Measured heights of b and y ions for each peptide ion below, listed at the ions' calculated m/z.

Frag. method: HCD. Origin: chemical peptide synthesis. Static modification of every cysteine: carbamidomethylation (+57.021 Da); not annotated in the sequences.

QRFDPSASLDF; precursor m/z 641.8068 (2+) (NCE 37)
166.09 51 y_1
281.11 28 y_2
285.17 6 b_2
322.66 3 b_5 2+
366.18 4 b_6 2+
432.24 3 b_3
445.21 3 b_8 2+
547.26 100 b_4
644.32 5 b_5
731.35 20 b_6
802.38 23 b_7
889.42 30 b_8
1002.50 4 b_9
1117.53 15 b_10

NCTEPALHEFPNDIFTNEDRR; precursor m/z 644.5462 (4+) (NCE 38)
166.11 63 y_2 2+
175.12 74 y_1
223.63 7 y_3 2+
275.08 31 b_2
331.22 60 y_2
395.69 10 y_6 2+
446.25 7 y_3
469.23 15 y_7 2+
525.77 76 y_8 2+
583.28 17 y_9 2+
597.28 43 y_14 3+
634.97 9 y_15 3+
640.30 15 y_10 2+
658.65 11 y_16 3+
688.83 99 y_11 2+
689.33 89 y_5
691.00 29 y_17 3+
762.37 100 y_12 2+
790.38 6 y_6
826.89 81 y_13 2+
895.42 62 y_14 2+
937.45 5 y_7
951.96 12 y_15 2+
987.48 13 y_16 2+
1036.00 9 y_17 2+
1050.53 10 y_8

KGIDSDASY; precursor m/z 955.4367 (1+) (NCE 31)
269.11 11 y_2
299.21 49 b_3
414.23 100 b_4
501.27 42 b_5
616.29 98 b_6
687.33 88 b_7
774.36 86 b_8

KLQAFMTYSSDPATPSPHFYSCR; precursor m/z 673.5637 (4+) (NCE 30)
175.12 6 y_1
370.24 5 b_3
422.18 5 y_3
441.28 5 b_4
473.89 35 y_12 3+
483.72 14 y_7 2+
527.23 3 y_8 2+
535.77 6 b_9 2+
575.76 51 y_9 2+
585.24 12 y_4
588.35 17 b_5
626.28 41 y_10 2+
661.80 11 y_11 2+
710.33 100 y_12 2+
719.39 18 b_6
732.31 12 y_5
767.84 11 y_13 2+
786.37 2 b_21 3+
811.36 10 y_14 2+
817.36 3 y_21 3+
820.44 29 b_7
854.87 10 y_15 2+
936.40 3 y_16 2+
966.43 15 y_7
983.50 15 b_8
1070.53 5 b_9
1150.51 45 y_9
1157.57 2 b_10
1251.56 4 y_10
1272.59 12 b_11

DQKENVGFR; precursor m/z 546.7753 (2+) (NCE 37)
175.12 21 y_1
244.09 16 b_2
322.19 4 y_2
372.19 2 b_3
379.21 38 y_3
425.23 23 y_7 2+
478.28 19 y_4
489.26 4 y_8 2+
501.23 5 b_4
592.32 63 y_5
615.27 1 b_5
721.36 100 y_6
849.46 54 y_7

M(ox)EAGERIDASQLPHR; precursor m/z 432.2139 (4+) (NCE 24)
175.12 5 y_1
205.12 19 y_3 2+
261.66 2 y_4 2+
277.09 7 b_2
312.18 5 y_2
325.69 1 y_5 2+
348.12 4 b_3
369.21 3 y_6 2+
398.22 4 y_10 3+
404.72 5 y_7 2+
409.23 100 y_3
441.24 2 y_11 3+
459.70 2 b_8 2+
460.24 13 y_12 3+
462.24 5 y_8 2+
483.92 24 y_13 3+
495.22 7 b_9 2+
518.78 2 y_9 2+
522.31 9 y_4
526.94 3 y_14 3+
538.74 9 b_10 2+
602.77 8 b_11 2+
650.37 2 y_5
689.86 1 y_12 2+
1076.47 2 b_10

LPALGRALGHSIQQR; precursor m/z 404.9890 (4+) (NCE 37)
175.12 40 y_1
211.14 4 b_2
282.18 4 b_3
303.18 16 y_2
384.71 9 y_6 2+
413.22 9 y_7 2+
431.24 56 y_3
445.92 6 y_12 3+
469.60 12 y_13 3+
501.95 1 y_14 3+
544.32 42 y_4
611.84 27 y_11 2+
631.35 100 y_5
668.38 53 y_12 2+
679.42 3 b_7
703.90 82 y_13 2+
768.41 10 y_6
825.43 20 y_7
938.52 7 y_8
1009.55 9 y_9

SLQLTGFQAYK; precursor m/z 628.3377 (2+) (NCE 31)
147.11 15 y_1
201.12 47 b_2
310.18 20 y_2
329.18 52 b_3
381.21 24 y_3
407.71 8 y_7 2+
442.27 8 b_4
509.27 17 y_4
528.28 2 y_9 2+
543.31 3 b_5
656.34 14 y_5
713.36 63 y_6
814.41 100 y_7
927.49 71 y_8
1055.55 23 y_9

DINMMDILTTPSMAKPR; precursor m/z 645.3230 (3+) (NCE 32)
229.12 40 b_2
272.17 10 y_2
343.16 49 b_3
345.19 2 y_6 2+
393.72 30 y_7 2+
400.27 5 y_3
444.24 11 y_8 2+
471.30 6 y_4
474.20 10 b_4
494.77 10 y_9 2+
551.31 20 y_10 2+
602.34 6 y_5
605.24 8 b_5
607.85 11 y_11 2+
665.36 22 y_12 2+
689.38 7 y_6
720.27 3 b_6
730.88 25 y_13 2+
786.43 100 y_7
796.40 10 y_14 2+
853.43 17 y_15 2+
887.48 39 y_8
988.52 66 y_9
1101.61 37 y_10
1214.69 7 y_11
1329.72 10 y_12
1460.76 5 y_13

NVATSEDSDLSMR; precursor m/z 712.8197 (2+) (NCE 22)
175.12 3 y_1
214.12 72 b_2
285.16 37 b_3
306.16 3 y_2
386.20 20 b_4
393.19 9 y_3
506.28 5 y_4
520.22 2 y_9 2+
570.75 3 y_10 2+
602.28 4 b_6
606.26 18 y_11 2+
621.30 4 y_5
655.80 4 y_12 2+
708.33 8 y_6
717.30 2 b_7
823.36 19 y_7
919.36 2 b_9
952.40 17 y_8
1032.45 3 b_10
1039.44 45 y_9
1140.48 63 y_10
1211.52 100 y_11